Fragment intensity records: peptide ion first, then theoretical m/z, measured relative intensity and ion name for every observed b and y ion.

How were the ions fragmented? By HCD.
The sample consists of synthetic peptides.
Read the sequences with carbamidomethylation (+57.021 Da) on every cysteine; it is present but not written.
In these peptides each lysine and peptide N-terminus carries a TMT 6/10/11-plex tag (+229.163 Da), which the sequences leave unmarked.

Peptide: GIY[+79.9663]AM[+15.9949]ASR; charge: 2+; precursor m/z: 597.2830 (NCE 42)
m/z 175.119 intensité 100 = y1; m/z 262.151 intensité 40 = y2; m/z 287.192 intensité 38 = b1; m/z 333.188 intensité 41 = y3; m/z 400.276 intensité 52 = b2; m/z 551.261 intensité 2 = y5; m/z 643.305 intensité 41 = b3; m/z 714.343 intensité 64 = b4; m/z 861.378 intensité 5 = b5

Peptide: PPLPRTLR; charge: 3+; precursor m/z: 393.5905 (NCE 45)
m/z 175.119 intensité 100 = y1; m/z 288.203 intensité 15 = y2; m/z 321.706 intensité 6 = y5 2+; m/z 327.223 intensité 36 = b1; m/z 389.251 intensité 16 = y3; m/z 395.760 intensité 2 = b5 2+; m/z 424.276 intensité 8 = b2; m/z 426.774 intensité 7 = y7 2+; m/z 537.360 intensité 15 = b3; m/z 634.413 intensité 3 = b4
m/z 642.405 intensité 5 = y5; m/z 852.541 intensité 6 = y7

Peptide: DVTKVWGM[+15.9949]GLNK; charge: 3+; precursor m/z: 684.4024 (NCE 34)
m/z 345.197 intensité 95 = b1; m/z 376.276 intensité 83 = y1; m/z 444.266 intensité 33 = b2; m/z 451.789 intensité 57 = b4 2+; m/z 490.319 intensité 39 = y2; m/z 501.323 intensité 100 = b5 2+; m/z 545.313 intensité 15 = b3; m/z 594.363 intensité 52 = b6 2+; m/z 603.403 intensité 16 = y3; m/z 622.874 intensité 40 = b7 2+
m/z 660.424 intensité 71 = y4; m/z 696.391 intensité 11 = b8 2+; m/z 807.460 intensité 27 = y5; m/z 838.466 intensité 11 = b11 2+; m/z 864.481 intensité 12 = y6; m/z 1001.640 intensité 15 = b5; m/z 1050.560 intensité 11 = y7

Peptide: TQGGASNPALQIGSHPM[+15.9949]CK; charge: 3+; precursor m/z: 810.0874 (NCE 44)
m/z 331.218 intensité 12 = b1; m/z 376.276 intensité 21 = y1; m/z 390.701 intensité 1 = y4 2+; m/z 459.276 intensité 11 = b2; m/z 516.298 intensité 8 = b3; m/z 536.306 intensité 22 = y2; m/z 573.319 intensité 25 = b4; m/z 644.357 intensité 31 = b5; m/z 683.342 intensité 2 = y3; m/z 731.389 intensité 25 = b6
m/z 780.395 intensité 5 = y4; m/z 845.431 intensité 100 = b7; m/z 942.484 intensité 7 = b8; m/z 1013.521 intensité 16 = b9; m/z 1126.605 intensité 5 = b10; m/z 1254.664 intensité 2 = b11

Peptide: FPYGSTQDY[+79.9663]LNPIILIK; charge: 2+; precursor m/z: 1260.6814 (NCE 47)
m/z 376.276 intensité 73 = y1; m/z 377.239 intensité 100 = b1; m/z 474.291 intensité 16 = b2; m/z 489.360 intensité 34 = y2; m/z 602.444 intensité 26 = y3; m/z 637.355 intensité 22 = b3; m/z 694.376 intensité 21 = b4; m/z 715.528 intensité 12 = y4; m/z 781.408 intensité 18 = b5; m/z 882.456 intensité 8 = b6
m/z 925.665 intensité 6 = y6; m/z 1010.514 intensité 6 = b7; m/z 1125.541 intensité 22 = b8; m/z 1368.571 intensité 3 = b9

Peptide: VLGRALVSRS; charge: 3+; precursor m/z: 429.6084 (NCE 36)
m/z 106.050 intensité 15 = y1; m/z 224.629 intensité 3 = y4 2+; m/z 262.151 intensité 18 = y2; m/z 328.226 intensité 86 = b4 2+; m/z 329.239 intensité 79 = b1; m/z 349.183 intensité 54 = y3; m/z 363.745 intensité 19 = b5 2+; m/z 420.287 intensité 52 = b6 2+; m/z 423.251 intensité 4 = y8 2+; m/z 442.323 intensité 49 = b2
m/z 448.251 intensité 100 = y4; m/z 469.821 intensité 48 = b7 2+; m/z 479.793 intensité 38 = y9 2+; m/z 499.344 intensité 67 = b3; m/z 513.337 intensité 54 = b8 2+; m/z 561.336 intensité 53 = y5; m/z 632.373 intensité 63 = y6